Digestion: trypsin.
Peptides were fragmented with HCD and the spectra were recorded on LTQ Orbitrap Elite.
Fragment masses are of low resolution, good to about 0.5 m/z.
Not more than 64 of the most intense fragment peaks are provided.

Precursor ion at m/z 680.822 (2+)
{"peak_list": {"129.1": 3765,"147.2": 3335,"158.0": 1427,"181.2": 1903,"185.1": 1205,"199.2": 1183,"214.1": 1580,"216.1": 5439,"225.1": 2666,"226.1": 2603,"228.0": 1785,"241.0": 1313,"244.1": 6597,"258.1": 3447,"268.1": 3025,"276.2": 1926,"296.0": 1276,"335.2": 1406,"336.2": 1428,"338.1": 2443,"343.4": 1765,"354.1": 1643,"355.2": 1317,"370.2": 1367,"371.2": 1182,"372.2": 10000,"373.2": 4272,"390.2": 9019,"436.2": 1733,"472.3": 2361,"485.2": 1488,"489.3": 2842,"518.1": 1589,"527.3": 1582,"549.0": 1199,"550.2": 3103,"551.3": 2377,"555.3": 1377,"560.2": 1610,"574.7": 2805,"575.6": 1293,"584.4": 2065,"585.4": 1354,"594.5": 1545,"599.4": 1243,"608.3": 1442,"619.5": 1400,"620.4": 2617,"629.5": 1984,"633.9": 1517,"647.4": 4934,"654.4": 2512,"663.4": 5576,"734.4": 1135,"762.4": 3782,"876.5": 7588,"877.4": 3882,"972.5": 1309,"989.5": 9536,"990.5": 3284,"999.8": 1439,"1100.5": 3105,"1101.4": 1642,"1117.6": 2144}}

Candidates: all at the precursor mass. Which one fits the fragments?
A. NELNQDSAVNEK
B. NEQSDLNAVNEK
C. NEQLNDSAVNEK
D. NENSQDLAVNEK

(C)

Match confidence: confident, 99%
Marked peaks:
372.2	b3
989.5	y9
390.2	y3
876.5	y8
244.1	b2
216.1	a2
647.4	y6
877.4	y8+i
762.4	y7
129.1	y1-18
147.2	y1
990.5	y9+i
489.3	y4
1117.6	y10
276.2	y2
354.1	b3-18
560.2	y5
485.2	b4
972.5	y9-17
599.4	b5